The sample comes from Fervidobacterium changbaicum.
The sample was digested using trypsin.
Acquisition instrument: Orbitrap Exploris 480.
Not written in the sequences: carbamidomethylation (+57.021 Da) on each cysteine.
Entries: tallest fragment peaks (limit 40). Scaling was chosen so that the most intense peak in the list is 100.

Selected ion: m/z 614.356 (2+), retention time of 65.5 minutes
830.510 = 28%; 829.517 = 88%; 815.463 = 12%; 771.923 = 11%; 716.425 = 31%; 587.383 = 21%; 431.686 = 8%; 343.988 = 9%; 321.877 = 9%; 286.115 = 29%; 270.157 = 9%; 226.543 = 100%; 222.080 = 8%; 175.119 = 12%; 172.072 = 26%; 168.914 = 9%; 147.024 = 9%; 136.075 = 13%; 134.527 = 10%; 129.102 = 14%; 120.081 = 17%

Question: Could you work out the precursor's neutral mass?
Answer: M = (m/z − 1.00728) × 2 = 1226.697 Da.

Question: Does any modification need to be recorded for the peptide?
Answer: None to report.

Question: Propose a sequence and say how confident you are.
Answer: GNNIIEVTIVR (prob. 99%)

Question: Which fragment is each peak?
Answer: 172.072 (b2); 175.119 (y1); 286.115 (b3); 587.383 (y5); 716.425 (y6); 829.517 (y7)